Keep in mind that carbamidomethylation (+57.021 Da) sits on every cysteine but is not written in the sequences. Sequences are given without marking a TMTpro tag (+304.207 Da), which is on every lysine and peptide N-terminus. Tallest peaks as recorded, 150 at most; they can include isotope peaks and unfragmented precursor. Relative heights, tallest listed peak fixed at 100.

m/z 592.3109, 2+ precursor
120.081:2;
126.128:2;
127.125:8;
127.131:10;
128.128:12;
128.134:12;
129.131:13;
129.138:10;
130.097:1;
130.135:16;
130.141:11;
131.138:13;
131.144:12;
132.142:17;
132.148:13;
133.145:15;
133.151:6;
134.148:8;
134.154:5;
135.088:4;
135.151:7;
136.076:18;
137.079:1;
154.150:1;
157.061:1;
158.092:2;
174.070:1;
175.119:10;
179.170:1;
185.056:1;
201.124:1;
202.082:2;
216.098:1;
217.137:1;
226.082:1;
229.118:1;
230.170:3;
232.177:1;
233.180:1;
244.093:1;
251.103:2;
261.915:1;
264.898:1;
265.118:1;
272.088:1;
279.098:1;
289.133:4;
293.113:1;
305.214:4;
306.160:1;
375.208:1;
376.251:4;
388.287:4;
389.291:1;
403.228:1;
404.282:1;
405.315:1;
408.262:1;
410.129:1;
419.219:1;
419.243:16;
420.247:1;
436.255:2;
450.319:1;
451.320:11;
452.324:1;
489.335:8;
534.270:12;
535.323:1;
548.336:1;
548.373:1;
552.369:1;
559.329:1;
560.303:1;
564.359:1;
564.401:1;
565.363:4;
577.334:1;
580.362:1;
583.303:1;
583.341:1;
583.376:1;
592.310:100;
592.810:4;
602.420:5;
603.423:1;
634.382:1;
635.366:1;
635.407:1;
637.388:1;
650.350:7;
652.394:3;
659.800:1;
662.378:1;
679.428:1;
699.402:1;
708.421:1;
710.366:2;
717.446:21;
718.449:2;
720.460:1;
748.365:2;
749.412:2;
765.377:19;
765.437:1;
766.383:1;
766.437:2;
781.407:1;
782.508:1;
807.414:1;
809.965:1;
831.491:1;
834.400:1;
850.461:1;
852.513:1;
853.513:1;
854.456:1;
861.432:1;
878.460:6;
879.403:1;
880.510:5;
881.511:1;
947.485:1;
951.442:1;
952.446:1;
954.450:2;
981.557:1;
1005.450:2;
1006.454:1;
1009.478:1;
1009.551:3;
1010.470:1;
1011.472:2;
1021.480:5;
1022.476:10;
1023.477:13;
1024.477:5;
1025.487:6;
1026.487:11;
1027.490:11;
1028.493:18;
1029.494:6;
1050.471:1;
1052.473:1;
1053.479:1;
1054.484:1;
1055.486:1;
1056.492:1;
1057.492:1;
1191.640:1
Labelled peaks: reporter ion at 126.128, reporter ion at 127.125, reporter ion at 127.131, reporter ion at 128.128, reporter ion at 128.134, reporter ion at 129.131, reporter ion at 129.138, reporter ion at 130.135, reporter ion at 130.141, reporter ion at 131.138, reporter ion at 131.144, reporter ion at 132.142, reporter ion at 132.148, reporter ion at 133.145, reporter ion at 133.151, reporter ion at 134.148, reporter ion at 134.154, reporter ion at 135.151, y1-17 at 158.092, y1 at 175.119, y2-17 at 289.133, cleaved tag at 305.214, y2 at 306.160, a1 at 408.262, y3 at 419.243, y3 isotope at 420.247, b1 at 436.255, y4 at 534.270, b2 at 535.323, precursor-18^2+ at 583.303, precursor^2+ at 592.310, precursor^2+ isotope at 592.810, b3 at 650.350, y6 at 748.365, b4 at 765.377, b4 isotope at 766.383, a5 at 850.461, b5 at 878.460
Sequences that fit:
- MVDDIMR, 0.99
PTMs: only the fixed ones | Elemental formula: C43[13C]7H87N11[15N]2O15S2 | Cleavages seen: 6 of 6 | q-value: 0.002 | Specificity: one end was not made by the enzyme | Order not shown by the fragments: none

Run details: Sample species: Mus musculus. Streptavidin bead enrichment of biotinylated proteins, on-bead trypsin digestion, TMTpro labelling, pooling, high-pH reversed-phase fractionation (6 or 12 fractions); nanoLC on Accucore C18 with FAIMS on Orbitrap Exploris 480 or Ascend, HCD MS2. Conditions of this sample: extract: streptavidin-enriched biotinylated proteins; fraction: fraction 4. Protein cleavage by trypsin. Acquired with HCD fragmentation.